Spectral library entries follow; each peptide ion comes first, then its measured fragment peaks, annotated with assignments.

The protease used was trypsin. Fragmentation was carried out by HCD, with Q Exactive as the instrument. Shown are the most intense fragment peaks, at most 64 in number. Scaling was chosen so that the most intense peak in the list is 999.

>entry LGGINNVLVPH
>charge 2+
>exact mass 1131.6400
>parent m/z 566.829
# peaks
  102.056 ... 33
  104.053 ... 171
  110.072 ... 288 [H immonium]
  112.113 ... 72
  120.081 ... 292
  129.103 ... 136
  130.087 ... 76
  133.043 ... 76
  136.076 ... 159
  141.066 ... 61
  143.118 ... 190 [a2]
  147.113 ... 115
  149.075 ... 60
  156.077 ... 344 [y1]
  157.134 ... 103
  158.093 ... 170
  159.092 ... 74
  169.134 ... 55
  171.112 ... 125 [b2]
  175.119 ... 267
  183.113 ... 33
  185.128 ... 34
  186.087 ... 77
  199.181 ... 102
  200.140 ... 82 [a3]
  201.123 ... 55
  211.181 ... 96
  219.150 ... 70
  227.176 ... 101
  228.135 ... 288 [b3]
  229.093 ... 53
  235.120 ... 316 [y2-H2O]
  253.130 ... 999 [y2]
  260.107 ... 32
  289.162 ... 249
  313.224 ... 156
  327.204 ... 58 [int. NVL]
  328.164 ... 107 [int. NNV]
  342.180 ... 33 [int. INN]
  352.200 ... 128 [y3]
  363.182 ... 53
  393.222 ... 32
  398.706 ... 31
  441.245 ... 103 [int. INNV]
  465.284 ... 98 [y4]
  538.265 ... 31
  540.311 ... 62
  550.315 ... 115
  552.279 ... 58 [b6-NH3]
  614.348 ... 124
  623.349 ... 62
  651.347 ... 60 [b7-NH3]
  659.352 ... 31
  668.372 ... 57 [b7]
  669.323 ... 109
  727.435 ... 66
  777.477 ... 59
  792.435 ... 94 [y7]
  796.407 ... 64
  871.474 ... 63
  873.423 ... 64
  893.411 ... 118
  1019.555 ... 61 [y10]
  1080.597 ... 31
Probability correct: 0.99

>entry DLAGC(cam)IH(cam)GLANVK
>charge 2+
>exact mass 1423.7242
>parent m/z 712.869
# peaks
  101.071 ... 296
  110.072 ... 362 [H immonium]
  120.081 ... 428
  127.087 ... 700
  129.102 ... 431 [y1-H2O]
  130.087 ... 419 [y1-NH3]
  133.043 ... 76 [C(cam) immonium]
  136.076 ... 287
  147.113 ... 798 [y1]
  155.082 ... 476
  156.077 ... 146
  173.129 ... 142
  175.119 ... 214
  186.124 ... 55
  197.129 ... 63
  199.180 ... 223
  201.123 ... 999 [a2]
  229.118 ... 555 [b2]
  233.165 ... 64
  242.151 ... 58 [int. LAG]
  246.182 ... 210 [y2]
  251.151 ... 60
  299.170 ... 233 [int. LAN]
  301.486 ... 66
  360.226 ... 57 [y3]
  431.265 ... 56 [y4]
  534.789 ... 68 [y9++]
  563.296 ... 455 [y10++]
  598.814 ... 758 [y11++]
  655.359 ... 245 [y12++]
  683.846 ... 130
  690.348 ... 53
  695.333 ... 69
  703.861 ... 180 [precursor-H2O++]
  707.385 ... 54
  740.436 ... 63
  795.443 ... 151 [y7]
  824.380 ... 75 [b7]
  836.419 ... 65
  837.430 ... 127
  880.413 ... 72
  881.404 ... 58 [b8]
  908.535 ... 138 [y8]
  937.462 ... 141
  938.481 ... 261
  951.454 ... 196
  952.469 ... 223
  961.440 ... 124
  966.484 ... 74 [a9]
  979.483 ... 64
  994.476 ... 108 [b9]
  1065.509 ... 309 [b10]
  1068.550 ... 119 [y9]
  1085.548 ... 187
  1125.588 ... 353 [y10]
  1151.570 ... 56 [a11]
  1172.578 ... 230
  1179.563 ... 553 [b11]
  1196.627 ... 334 [y11]
  1250.620 ... 199
  1268.620 ... 74
  1269.633 ... 874
  1270.621 ... 383
  1278.634 ... 285 [b12]
Probability correct: 0.90

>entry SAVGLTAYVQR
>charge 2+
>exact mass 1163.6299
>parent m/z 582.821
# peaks
  101.071 ... 129 [Q immonium]
  104.053 ... 378
  110.072 ... 912
  120.081 ... 536
  129.103 ... 261
  130.068 ... 201
  130.086 ... 181
  131.082 ... 215 [a2]
  136.076 ... 345 [Y immonium]
  141.102 ... 133
  143.118 ... 101
  147.113 ... 274
  156.077 ... 123
  157.133 ... 108
  159.076 ... 429 [b2]
  159.092 ... 199
  169.097 ... 91
  169.134 ... 88
  171.113 ... 99
  175.090 ... 361
  175.119 ... 316 [y1]
  185.128 ... 88
  186.124 ... 320
  199.180 ... 196
  203.085 ... 332
  213.123 ... 105
  214.120 ... 110
  223.155 ... 187
  227.176 ... 130
  228.135 ... 109 [int. AVG]
  233.132 ... 231
  242.150 ... 175
  251.151 ... 231
  253.096 ... 133
  258.146 ... 135 [b3]
  315.168 ... 168 [b4]
  356.191 ... 210
  424.255 ... 142
  441.285 ... 261
  469.280 ... 272
  474.304 ... 250
  520.304 ... 100
  565.311 ... 278 [y4]
  588.830 ... 151
  619.356 ... 309
  636.347 ... 427 [y5]
  644.339 ... 134
  676.361 ... 348
  707.881 ... 135
  708.377 ... 241
  717.401 ... 93
  737.395 ... 879 [y6]
  773.430 ... 239
  780.399 ... 104
  789.450 ... 380
  808.949 ... 256
  842.496 ... 94
  850.476 ... 217 [y7]
  902.533 ... 292
  906.502 ... 135
  907.500 ... 999 [y8]
  1006.574 ... 112 [y9]
  1039.586 ... 283
  1176.646 ... 92
Probability correct: 0.99